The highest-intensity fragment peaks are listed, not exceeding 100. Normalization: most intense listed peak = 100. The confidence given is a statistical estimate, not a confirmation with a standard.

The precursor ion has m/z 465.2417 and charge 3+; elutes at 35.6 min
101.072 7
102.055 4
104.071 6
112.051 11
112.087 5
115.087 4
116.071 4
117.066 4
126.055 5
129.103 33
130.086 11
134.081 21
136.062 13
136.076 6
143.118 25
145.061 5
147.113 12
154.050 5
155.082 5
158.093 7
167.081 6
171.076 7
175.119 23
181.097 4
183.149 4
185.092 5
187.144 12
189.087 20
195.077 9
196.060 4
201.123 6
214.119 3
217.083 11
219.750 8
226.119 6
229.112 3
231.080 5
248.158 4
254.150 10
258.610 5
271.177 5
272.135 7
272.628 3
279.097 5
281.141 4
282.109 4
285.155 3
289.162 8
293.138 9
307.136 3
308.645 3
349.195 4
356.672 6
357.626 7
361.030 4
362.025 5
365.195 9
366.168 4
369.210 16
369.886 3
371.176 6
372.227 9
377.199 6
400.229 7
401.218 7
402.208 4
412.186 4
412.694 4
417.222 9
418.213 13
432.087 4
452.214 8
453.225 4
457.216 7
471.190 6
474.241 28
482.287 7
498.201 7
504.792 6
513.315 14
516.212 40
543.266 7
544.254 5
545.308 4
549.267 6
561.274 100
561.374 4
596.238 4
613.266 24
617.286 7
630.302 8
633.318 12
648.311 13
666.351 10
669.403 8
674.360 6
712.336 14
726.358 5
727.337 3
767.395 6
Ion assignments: [(101.072, "Q immonium"), (112.087, "R-NH3 immonium"), (129.103, "y1-H2O"), (130.086, "y1-NH3"), (136.076, "Y immonium"), (147.113, "y1"), (229.112, "b3-NH3 2+"), (272.135, "b4-H2O 2+"), (272.628, "b4-NH3 2+"), (281.141, "b4 2+"), (308.645, "y6-NH3 2+"), (349.195, "a2"), (365.195, "y7-NH3 2+"), (372.227, "y3"), (377.199, "b2"), (417.222, "y8 2+"), (457.216, "b3-NH3"), (474.241, "b3"), (543.266, "b4-H2O"), (544.254, "b4-NH3"), (561.274, "b4"), (630.302, "b5-H2O"), (633.318, "y6"), (648.311, "b5")]
Best match: [+57.0215]-RYPSSISSSPQK
Confidence in the match: more likely than not

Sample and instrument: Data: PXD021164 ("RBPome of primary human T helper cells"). Organism of origin: Homo sapiens. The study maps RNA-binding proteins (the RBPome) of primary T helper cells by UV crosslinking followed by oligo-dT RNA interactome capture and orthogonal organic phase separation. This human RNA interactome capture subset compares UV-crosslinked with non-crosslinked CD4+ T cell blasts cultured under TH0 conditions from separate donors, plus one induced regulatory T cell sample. Conditions of this sample: material: CD4+ T helper cells (TH0 culture); treatment: UV crosslinking; extract: oligo-dT RNA interactome capture eluate, RNase treated. The digesting enzyme was trypsin. Tandem mass spectra were obtained on Q Exactive HF by means of HCD fragmentation.